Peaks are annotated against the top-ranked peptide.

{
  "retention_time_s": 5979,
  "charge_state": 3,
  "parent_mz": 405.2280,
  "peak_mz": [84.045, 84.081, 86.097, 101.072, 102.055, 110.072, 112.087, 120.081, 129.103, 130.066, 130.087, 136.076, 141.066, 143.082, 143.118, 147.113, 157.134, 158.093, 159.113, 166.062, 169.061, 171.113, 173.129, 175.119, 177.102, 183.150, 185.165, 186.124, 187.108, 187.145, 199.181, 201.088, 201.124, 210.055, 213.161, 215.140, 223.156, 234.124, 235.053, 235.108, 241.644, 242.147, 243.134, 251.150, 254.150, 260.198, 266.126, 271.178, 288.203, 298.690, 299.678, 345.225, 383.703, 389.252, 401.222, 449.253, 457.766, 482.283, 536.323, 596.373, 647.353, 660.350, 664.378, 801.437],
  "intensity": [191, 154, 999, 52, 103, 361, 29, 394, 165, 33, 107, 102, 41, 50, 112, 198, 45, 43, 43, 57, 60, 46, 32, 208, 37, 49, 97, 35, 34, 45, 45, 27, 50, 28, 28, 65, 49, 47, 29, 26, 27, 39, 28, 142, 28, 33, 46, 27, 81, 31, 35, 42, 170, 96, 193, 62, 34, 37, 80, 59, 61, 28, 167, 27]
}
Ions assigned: 175.119 [y1] | 288.203 [y2] | 389.252 [y3] | 536.323 [y4] | 664.378 [y5] | 801.437 [y6] | 401.222 [y6(2+)] | 457.766 [y7(2+)] | 158.093 [y1-NH3] | 271.178 [y2-NH3] | 186.124 [y3-H2O(2+)] | 647.353 [y5-NH3] | 449.253 [y7-NH3(2+)] | 169.061 [b2-H2O] | 660.350 [b6-H2O] | 102.055 [a1] | 143.118 [internal GL-CO] | 171.113 [internal GL] | 187.145 [internal TL-CO] | 215.140 [internal TL] | 223.156 [internal LH-CO] | 251.150 [internal LH] | 266.126 [internal HQ] | 84.045 [E-H2O immonium] | 86.097 [L/I immonium] | 101.072 [Q immonium] | 110.072 [H immonium] | 112.087 [R-NH3 immonium] | 120.081 [F immonium]
Peptide: EGLLHQFTLR
Probability correct: 99%
Mods: none; Theoretical neutral mass: 1212.6615 Da; Precursor error: +0.5 ppm; Bonds covered: 7 of 9; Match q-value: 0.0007; Protein: Large ribosomal subunit protein bL19m (mrpl-19, Q95Y83); Residues: 117-126; Measured neutral mass: 1212.662 Da; Residues the ladder does not order: E1-L3

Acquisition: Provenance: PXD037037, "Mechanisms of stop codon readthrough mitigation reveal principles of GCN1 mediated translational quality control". Species listed for the study: Caenorhabditis elegans and Homo sapiens. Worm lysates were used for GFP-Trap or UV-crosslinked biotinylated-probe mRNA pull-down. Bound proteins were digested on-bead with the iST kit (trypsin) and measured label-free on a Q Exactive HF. Enzyme: trypsin. Recorded with HCD fragmentation (instrument: Q Exactive HF).